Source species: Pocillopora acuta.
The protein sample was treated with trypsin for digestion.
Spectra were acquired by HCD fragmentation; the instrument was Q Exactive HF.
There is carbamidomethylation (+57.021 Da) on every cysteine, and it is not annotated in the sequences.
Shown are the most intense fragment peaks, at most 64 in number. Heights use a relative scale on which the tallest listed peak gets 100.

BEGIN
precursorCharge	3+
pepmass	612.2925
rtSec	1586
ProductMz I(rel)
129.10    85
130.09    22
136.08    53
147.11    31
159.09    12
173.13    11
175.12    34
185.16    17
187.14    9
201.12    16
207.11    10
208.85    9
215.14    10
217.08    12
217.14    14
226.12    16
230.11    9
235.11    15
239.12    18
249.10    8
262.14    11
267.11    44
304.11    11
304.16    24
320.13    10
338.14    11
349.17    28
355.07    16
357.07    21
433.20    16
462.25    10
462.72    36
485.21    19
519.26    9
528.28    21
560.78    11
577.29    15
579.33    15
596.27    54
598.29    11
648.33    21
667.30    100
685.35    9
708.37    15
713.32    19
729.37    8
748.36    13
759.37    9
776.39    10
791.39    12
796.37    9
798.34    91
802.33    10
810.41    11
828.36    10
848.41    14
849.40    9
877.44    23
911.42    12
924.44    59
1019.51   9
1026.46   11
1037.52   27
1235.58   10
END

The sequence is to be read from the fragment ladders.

For precursor m/z 612.2925 and charge 3+: neutral mass 1833.856 Da.

y ions in order from the C-terminus, measured from water plus a proton (19.018):
y1 175.12: +156.10 = R
y2 304.16: +129.04 = E
y3 433.20: +129.04 = E
y4 596.27: +163.07 = Y
y5 667.30: +71.03 = A
y6 798.34: +131.04 = M
y7 911.42: +113.08 = L/I
y8 1026.46: +115.04 = D
Beyond the last y ion, up to the whole peptide (MH+): 808.40 = an unread stretch

In the b series, reading runs from the N-terminus and begins at a proton (1.007):
b(n) 579.33: +578.32 = an unread stretch
b(n) 708.37: +129.04 = E
b(n) 924.44: +216.07 = a mass that would fit D + T, or E + S
b(n) 1037.52: +113.08 = L/I

Across the two ladders, b 708.37 to the complement of y 1026.46: 101.04 = T

Sequence with mass gaps: (578.32 Da)ETDLMAYEER. Mass does not tell L from I, so L stands for either.

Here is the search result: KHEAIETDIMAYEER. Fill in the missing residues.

KHEAI weighs 578.318, for the gap of 578.32.
Peptide mass: 1833.857 Da (calculated).

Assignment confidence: 0.99
Peak labels: 667.30 is y5, 798.34 is y6, 924.44 is b8, 596.27 is y4, 136.08 is imm(Y), 462.72 is b8^2, 175.12 is y1, 1037.52 is b9, 304.16 is y2, 433.20 is y3, 579.33 is b5, 235.11 is AY internal, 708.37 is b6, 911.42 is y7, 217.08 is TD internal, 1026.46 is y8, 207.11 is AY-CO internal, 519.26 is b9^2, 1019.51 is b9-H2O
Probable second peptide in the scan: HEAFIDDKTQWISDK [z=3] - 147.11 is y1, 262.14 is y2, 267.11 is b2, 338.14 is b3, 349.17 is y3, 462.25 is y4, 485.21 is b4, 598.29 is b5, 648.33 is y5, 713.32 is b6, 776.39 is y6, 828.36 is b7, 877.44 is y7, 1235.58 is y10